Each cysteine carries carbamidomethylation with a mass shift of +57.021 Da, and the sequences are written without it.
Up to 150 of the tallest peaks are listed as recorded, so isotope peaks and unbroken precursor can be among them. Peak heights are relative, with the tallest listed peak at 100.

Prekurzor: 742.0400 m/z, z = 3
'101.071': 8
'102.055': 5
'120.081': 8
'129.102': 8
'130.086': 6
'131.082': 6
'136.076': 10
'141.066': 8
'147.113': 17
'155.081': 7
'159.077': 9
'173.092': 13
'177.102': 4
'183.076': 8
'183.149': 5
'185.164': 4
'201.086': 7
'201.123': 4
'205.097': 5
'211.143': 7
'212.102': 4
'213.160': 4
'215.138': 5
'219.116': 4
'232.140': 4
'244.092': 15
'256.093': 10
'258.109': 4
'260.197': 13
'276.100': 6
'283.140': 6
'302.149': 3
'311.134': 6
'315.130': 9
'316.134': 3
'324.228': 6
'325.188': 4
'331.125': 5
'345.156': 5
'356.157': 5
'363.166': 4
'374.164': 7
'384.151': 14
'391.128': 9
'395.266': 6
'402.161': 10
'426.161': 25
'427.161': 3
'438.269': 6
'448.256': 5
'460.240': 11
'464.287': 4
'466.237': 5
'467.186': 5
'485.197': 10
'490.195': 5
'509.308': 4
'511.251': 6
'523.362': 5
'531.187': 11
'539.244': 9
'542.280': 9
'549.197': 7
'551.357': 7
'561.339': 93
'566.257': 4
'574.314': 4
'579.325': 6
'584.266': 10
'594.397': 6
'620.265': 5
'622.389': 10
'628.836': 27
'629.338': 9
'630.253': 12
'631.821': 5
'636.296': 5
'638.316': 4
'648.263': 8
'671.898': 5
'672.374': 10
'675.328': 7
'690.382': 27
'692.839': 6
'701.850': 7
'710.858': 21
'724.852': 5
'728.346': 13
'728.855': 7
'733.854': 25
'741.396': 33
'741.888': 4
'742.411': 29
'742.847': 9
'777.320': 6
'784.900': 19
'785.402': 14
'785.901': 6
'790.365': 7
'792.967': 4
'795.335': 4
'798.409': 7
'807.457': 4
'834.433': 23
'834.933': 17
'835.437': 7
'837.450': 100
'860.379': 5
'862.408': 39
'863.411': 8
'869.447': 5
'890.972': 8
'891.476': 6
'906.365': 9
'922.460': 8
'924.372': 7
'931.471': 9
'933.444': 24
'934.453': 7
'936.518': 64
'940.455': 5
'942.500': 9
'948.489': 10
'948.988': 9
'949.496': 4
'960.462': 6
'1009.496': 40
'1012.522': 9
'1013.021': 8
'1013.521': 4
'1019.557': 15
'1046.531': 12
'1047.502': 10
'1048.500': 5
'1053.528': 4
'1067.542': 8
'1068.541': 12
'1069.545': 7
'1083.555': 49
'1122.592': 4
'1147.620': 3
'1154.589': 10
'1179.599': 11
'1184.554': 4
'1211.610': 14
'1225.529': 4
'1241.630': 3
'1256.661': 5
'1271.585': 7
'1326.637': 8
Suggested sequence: EAGADIVIALSHSGIDGSAPSEK (confidence 0.99)
Molecular formula: C94H154N26O36; Calculated mass: 2223.1019 Da; Explained intensity: 23%; Bonds covered: 15 of 22; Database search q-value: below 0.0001; Residues the ladder does not order: E1-A2, I8-A9, G14-D16, G17-A19, S21-E22
Peak assignments: 147.11: y1 +K; 460.24: y4 +PSE; 675.33: y7 +GSA; 960.46: y10 +GID; 1047.50: y11 +S; 1184.55: y12 +H; 1271.59: y13 +S; 636.30: y13²⁺; 692.84: y14²⁺ +L; 784.90: y16²⁺ +IA; 834.43: y17²⁺ +V; 890.97: y18²⁺ +I; 948.49: y19²⁺ +D; 1012.52: y21²⁺ +GA; 201.09: b2 +EA; 258.11: b3 +G; 931.47: b20²⁺; 129.10: y1-H2O; 130.09: y1-NH3; 584.27: y12-NH3²⁺; 183.08: b2-H2O; 311.13: b4-H2O; 426.16: b5-H2O; 539.24: b6-H2O; 638.32: b7-H2O; 922.46: b20-H2O²⁺; 102.06: a1; 173.09: a2; 244.09: GAD internal; 315.13: AGAD internal; 316.13: AGAD internal+i; 427.16: b5-H2O+i; 785.40: y16²⁺+i; 785.90: y16²⁺+2i; 834.93: y17²⁺+i; 835.44: y17²⁺+2i; 891.48: y18²⁺+i; 948.99: y19²⁺+i; 949.50: y19²⁺+2i; 1013.02: y21²⁺+i; 1013.52: y21²⁺+2i; 1048.50: y11+i
Probable second peptide in the scan: GTDGAM[+15.9949]VFEPGFLK (2+), giving 159.08: b2; 260.20: y2; 331.13: b4; 402.16: b5; 464.29: y4; 549.20: b6; 561.34: y5; 648.26: b7; 690.38: y6; 795.34: b8; 837.45: y7; 924.37: b9; 936.52: y8; 1083.56: y9; 1154.59: y10; 1211.61: y11; 1326.64: y12

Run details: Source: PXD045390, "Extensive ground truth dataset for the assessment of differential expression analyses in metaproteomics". Enzymatic digestion was performed using trypsin. MS2 spectra: HCD, acquired on Orbitrap Exploris 480.